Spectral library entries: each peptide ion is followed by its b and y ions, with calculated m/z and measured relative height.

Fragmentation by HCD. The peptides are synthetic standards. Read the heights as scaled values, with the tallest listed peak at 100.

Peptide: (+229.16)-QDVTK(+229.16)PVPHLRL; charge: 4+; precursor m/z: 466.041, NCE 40
515.818;100.0 "b5^2+"
473.256;71.0 "b2"
635.399;55.0 "y5"
538.346;22.0 "y4"
358.229;15.0 "b1"
401.287;11.0 "y3"
572.324;11.0 "b3"
831.520;10.0 "y7"
288.203;8.0 "y2"
269.677;7.0 "y4^2+"
318.203;7.0 "y5^2+"
613.879;6.0 "b7^2+"
673.372;6.0 "b4"
594.893;5.0 "y8^2+"
564.345;4.0 "b6^2+"
132.102;3.0 "y1"
645.416;3.0 "y9^2+"
734.467;3.0 "y6"

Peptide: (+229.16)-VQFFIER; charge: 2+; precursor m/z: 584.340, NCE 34
175.119;100.0 "y1"
604.366;38.0 "b3"
751.434;36.0 "b4"
329.239;31.0 "b1"
457.297;24.0 "b2"
993.561;19.0 "b6"
839.441;17.0 "y6"
864.518;17.0 "b5"
711.382;7.0 "y5"
564.314;6.0 "y4"
304.162;5.0 "y2"
417.246;3.0 "y3"

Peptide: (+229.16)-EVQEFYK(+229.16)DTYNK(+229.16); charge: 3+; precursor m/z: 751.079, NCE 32
749.403;100.0 "b8^2+"
754.430;60.0 "y4"
359.213;40.0 "b1"
768.927;40.0 "y8^2+"
897.477;40.0 "y10^2+"
947.012;40.0 "y11^2+"
376.276;20.0 "y1"
458.281;20.0 "b2"
490.319;20.0 "y2"
691.890;20.0 "b7^2+"
715.382;20.0 "b4"
869.457;20.0 "y5"

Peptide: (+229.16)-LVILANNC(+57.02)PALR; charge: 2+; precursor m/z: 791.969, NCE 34
343.254;100.0 "b1"
442.323;91.0 "b2"
555.407;60.0 "b3"
1141.615;40.0 "y10"
1240.683;39.0 "y11"
668.491;36.0 "b4"
1028.531;36.0 "y9"
175.119;34.0 "y1"
915.447;31.0 "y8"
456.293;19.0 "y4"
739.528;19.0 "b5"
844.409;13.0 "y7"
1127.644;10.0 "b8"
616.324;8.0 "y5"
853.571;8.0 "b6"
967.614;8.0 "b7"
730.366;7.0 "y6"
288.203;3.0 "y2"
1295.734;3.0 "b10"
1408.818;3.0 "b11"
359.240;1.0 "y3"

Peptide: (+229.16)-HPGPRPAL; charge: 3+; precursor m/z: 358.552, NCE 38
367.229;100.0 "b1"
610.367;53.0 "y6"
553.346;30.0 "y5"
300.192;25.0 "y3"
184.118;17.0 "b1^2+"
132.102;8.0 "y1"
707.420;7.0 "y7"
521.303;5.0 "b3"
203.139;4.0 "y2"
456.293;4.0 "y4"
261.155;3.0 "b3^2+"
387.732;3.0 "b5^2+"
232.645;2.0 "b2^2+"
436.259;2.0 "b6^2+"
464.282;1.0 "b2"

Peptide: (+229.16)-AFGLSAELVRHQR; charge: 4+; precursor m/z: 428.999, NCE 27
548.305;100.0 "y9^2+"
505.297;83.0 "b3"
504.789;38.0 "y8^2+"
469.270;35.0 "y7^2+"
618.381;15.0 "b4"
404.749;14.0 "y6^2+"
448.276;10.0 "b2"
301.207;7.0 "b1"
175.119;5.0 "y1"
365.872;5.0 "y9^3+"
348.207;4.0 "y5^2+"
440.236;4.0 "y3"
604.847;3.0 "y10^2+"
705.413;3.0 "b5"
336.861;2.0 "y8^3+"
633.357;2.0 "y11^2+"
303.178;1.0 "y2"

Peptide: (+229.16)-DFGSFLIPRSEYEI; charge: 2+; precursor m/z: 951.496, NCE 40
345.197;100.0 "b1"
783.387;77.0 "b5"
896.472;74.0 "b6"
636.319;41.0 "b4"
893.436;36.0 "y7"
1009.556;31.0 "b7"
492.266;20.0 "b2"
549.287;17.0 "b3"
1557.795;13.0 "y13"
739.896;11.0 "b11^2+"
1006.520;10.0 "y8"
885.949;5.0 "b13^2+"
1119.604;5.0 "y9"
631.858;4.0 "b9^2+"
1266.673;4.0 "y10"
132.102;3.0 "y1"
1106.608;3.0 "b8"
1410.726;3.0 "y12"

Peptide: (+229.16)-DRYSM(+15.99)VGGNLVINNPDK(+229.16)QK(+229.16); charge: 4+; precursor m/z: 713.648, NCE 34
431.300;100.0 "y3^2+"
537.340;62.0 "y5^2+"
613.295;41.0 "b9^2+"
376.276;33.0 "y1"
707.925;33.0 "y8^2+"
651.383;32.0 "y7^2+"
669.837;28.0 "b10^2+"
504.334;20.0 "y2"
594.361;18.0 "y6^2+"
719.372;15.0 "b11^2+"
757.459;14.0 "y9^2+"
345.197;13.0 "b1"
251.153;11.0 "b2^2+"
1073.672;8.0 "y5"
376.200;7.0 "b4^2+"
449.718;6.0 "b5^2+"
488.813;5.0 "y4^2+"
861.592;5.0 "y3"
499.252;3.0 "b6^2+"
501.298;3.0 "b2"
527.763;3.0 "b7^2+"
556.274;3.0 "b8^2+"
775.914;3.0 "b12^2+"
814.001;3.0 "y10^2+"
1301.758;3.0 "y7"
332.684;2.0 "b3^2+"
358.562;2.0 "y5^3+"
664.362;2.0 "b3"
751.394;2.0 "b4"
832.935;2.0 "b13^2+"
889.956;2.0 "b14^2+"
928.044;2.0 "y13^2+"
976.619;2.0 "y4"
1187.715;2.0 "y6"
1225.583;2.0 "b9"
1338.667;2.0 "b10"
1414.842;2.0 "y8"
1437.736;1.0 "b11"

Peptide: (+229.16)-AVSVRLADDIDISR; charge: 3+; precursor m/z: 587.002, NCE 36
692.885;100.0 "b11^2+"
175.119;78.0 "y1"
578.830;69.0 "b9^2+"
375.235;68.0 "y3"
521.316;44.0 "b8^2+"
603.346;28.0 "y5"
718.373;23.0 "y6"
487.308;22.0 "b3"
371.742;16.0 "b5^2+"
301.207;11.0 "b1"
490.262;11.0 "y4"
792.943;10.0 "b13^2+"
833.400;10.0 "y7"
904.437;10.0 "y8"
400.276;9.0 "b2"
262.151;6.0 "y2"
635.372;6.0 "b10^2+"
729.899;5.0 "y13^2+"
749.427;5.0 "b12^2+"
463.803;4.0 "b7^2+"
680.365;3.0 "y12^2+"
428.284;2.0 "b6^2+"
1156.652;2.0 "b9"

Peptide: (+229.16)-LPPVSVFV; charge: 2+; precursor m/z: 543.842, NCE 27
822.529;100.0 "b6"
265.155;72.0 "y2"
723.460;49.0 "b5"
636.428;14.0 "b4"
343.254;7.0 "b1"
969.597;5.0 "b7"
364.223;3.0 "y3"
440.307;3.0 "b2"
118.086;1.0 "y1"

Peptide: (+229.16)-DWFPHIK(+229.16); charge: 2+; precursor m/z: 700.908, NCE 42
345.197;100.0 "b1"
376.276;51.0 "y1"
531.276;44.0 "b2"
489.360;40.0 "y2"
678.345;27.0 "b3"
723.471;27.0 "y4"
626.419;16.0 "y3"
912.457;5.0 "b5"
362.239;3.0 "y4^2+"
775.398;3.0 "b4"
870.540;2.0 "y5"
1056.619;1.0 "y6"

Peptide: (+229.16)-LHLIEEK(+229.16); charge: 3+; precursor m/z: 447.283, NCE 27
634.361;100.0 "y3"
480.313;97.0 "b2"
297.202;71.0 "b3^2+"
593.397;57.0 "b3"
505.318;47.0 "y2"
376.276;28.0 "y1"
418.266;28.0 "b5^2+"
240.660;27.0 "b2^2+"
353.744;25.0 "b4^2+"
747.445;20.0 "y4"
343.254;8.0 "b1"
374.226;8.0 "y4^2+"
482.787;7.0 "b6^2+"
706.481;4.0 "b4"
317.684;2.0 "y3^2+"
430.768;1.0 "y5^2+"
860.529;1.0 "y5"